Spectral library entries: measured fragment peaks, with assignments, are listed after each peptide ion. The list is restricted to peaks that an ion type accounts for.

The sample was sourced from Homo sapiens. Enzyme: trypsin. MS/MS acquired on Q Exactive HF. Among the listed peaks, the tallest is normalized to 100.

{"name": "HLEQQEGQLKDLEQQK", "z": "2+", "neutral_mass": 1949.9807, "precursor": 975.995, "x": [251.150, 967.490, 223.155, 645.357, 362.182, 765.354, 760.383, 1701.844, 851.428, 950.434, 380.192, 1700.852, 1063.516, 903.447, 1186.642, 636.309, 966.992, 242.186, 508.252, 386.204, 907.967, 888.477, 1549.767, 532.272, 385.219, 275.170, 850.928, 1548.761, 403.230, 1315.687, 1306.640, 258.144, 902.945, 1001.563, 1572.808, 1191.612, 907.470, 1426.723, 1554.788, 1419.718, 1683.823, 257.161, 1571.803, 257.123, 258.109], "y": [100, 76, 54, 38, 34, 32, 31, 31, 29, 29, 29, 27, 27, 27, 25, 25, 24, 24, 24, 23, 23, 22, 22, 21, 20, 19, 19, 18, 18, 18, 18, 17, 15, 15, 13, 13, 13, 13, 13, 12, 11, 11, 10, 9, 9], "annotation": ["b2+", "precursor-NH3++", "a2+", "y5+", "b3-H2O+", "b6+", "y6+", "y14+ isotope", "y14++ isotope", "b8+", "b3+", "y14+", "b9+", "b15++ isotope", "y10+", "b5+", "precursor-H2O++", "internal LK", "b4+", "y3-NH3+", "y15++ isotope", "y7+", "b13+ isotope", "y4+", "y3-H2O+", "y2+", "y14++", "b13+", "y3+", "y11+", "b11+", "y2-NH3+", "b15++", "y8+", "y13+ isotope", "b10+", "y15++", "y12-NH3+", "y13-NH3+", "b12+", "y14-NH3+", "y2-H2O+", "y13+", "internal QQ", "internal EQ"]}
Confidence: 0.99

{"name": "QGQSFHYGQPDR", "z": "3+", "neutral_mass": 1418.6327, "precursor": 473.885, "x": [110.072, 175.119, 136.076, 387.199, 735.344, 572.279, 101.071, 120.081, 169.061, 186.087, 297.118, 530.234, 370.172, 436.700, 158.093, 290.146, 372.168, 285.134, 301.129, 168.077, 194.103, 872.393, 555.251, 334.151, 354.155, 667.297, 718.316, 888.363, 553.756, 609.270, 213.087, 468.217, 515.260, 112.087, 467.881], "y": [100, 60, 56, 49, 41, 37, 29, 22, 21, 15, 13, 11, 10, 10, 9, 8, 7, 7, 7, 7, 6, 6, 6, 6, 5, 5, 5, 5, 5, 5, 4, 4, 3, 3, 3], "annotation": ["Imm-H", "y1+", "Imm-Y", "y3+", "y6+", "y5+", "a1+", "Imm-F", "b2-NH3+", "b2+", "b3-NH3+", "b5-H2O+", "y3-NH3+", "y7++", "a2+", "y2+", "internal SFH", "internal FH", "internal HY", "b2-H2O+", "y3++", "y7+", "y5-NH3+", "b6-H2O++", "internal SFH-H2O", "b6-H2O+", "y6-NH3+", "b8-NH3+", "y9++", "y10-NH3++", "internal PD", "precursor-H2O+++ isotope", "y4+", "Imm-R-NH3", "precursor-H2O+++"]}
Confidence: 0.99